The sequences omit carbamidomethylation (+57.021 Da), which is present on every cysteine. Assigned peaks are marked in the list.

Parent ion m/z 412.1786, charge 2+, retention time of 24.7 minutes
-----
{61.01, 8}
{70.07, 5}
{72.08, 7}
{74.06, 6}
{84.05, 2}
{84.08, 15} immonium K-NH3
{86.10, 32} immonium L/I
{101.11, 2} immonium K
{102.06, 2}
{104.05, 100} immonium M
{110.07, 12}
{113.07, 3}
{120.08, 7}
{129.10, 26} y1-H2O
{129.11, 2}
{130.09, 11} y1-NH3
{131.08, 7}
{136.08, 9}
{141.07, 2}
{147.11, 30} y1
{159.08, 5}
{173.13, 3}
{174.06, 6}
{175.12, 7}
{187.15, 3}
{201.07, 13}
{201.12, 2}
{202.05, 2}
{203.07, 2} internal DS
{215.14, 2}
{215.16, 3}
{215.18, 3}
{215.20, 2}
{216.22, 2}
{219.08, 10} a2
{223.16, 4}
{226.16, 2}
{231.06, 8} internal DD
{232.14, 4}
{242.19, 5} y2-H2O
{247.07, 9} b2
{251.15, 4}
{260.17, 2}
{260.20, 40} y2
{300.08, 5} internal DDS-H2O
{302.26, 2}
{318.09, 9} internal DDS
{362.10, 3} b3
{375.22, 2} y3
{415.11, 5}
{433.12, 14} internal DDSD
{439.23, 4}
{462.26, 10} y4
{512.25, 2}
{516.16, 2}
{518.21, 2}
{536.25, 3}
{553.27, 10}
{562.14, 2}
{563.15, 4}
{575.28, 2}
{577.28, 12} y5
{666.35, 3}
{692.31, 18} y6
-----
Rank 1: MDDSDLK
Confidence: near certain, 99%
Modifications: none; Precursor error: -0.3 ppm; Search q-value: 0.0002; Source protein: glycerophosphodiester phosphodiesterase (Esi_0132_0008, D8LEK2); Position in protein: 47-53; Measured neutral mass: 822.343 Da; Stretches of unproven order: none

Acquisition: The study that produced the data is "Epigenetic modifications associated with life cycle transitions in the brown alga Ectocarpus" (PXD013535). The sample was sourced from Ectocarpus siliculosus. The sample: strain: Ec32; material: histones from isolated nuclei; extract: acid-extracted histones, SDS-PAGE gel band, protease digest. The proteins were cleaved with trypsin. Spectra from Q Exactive HF-X, fragmentation method HCD.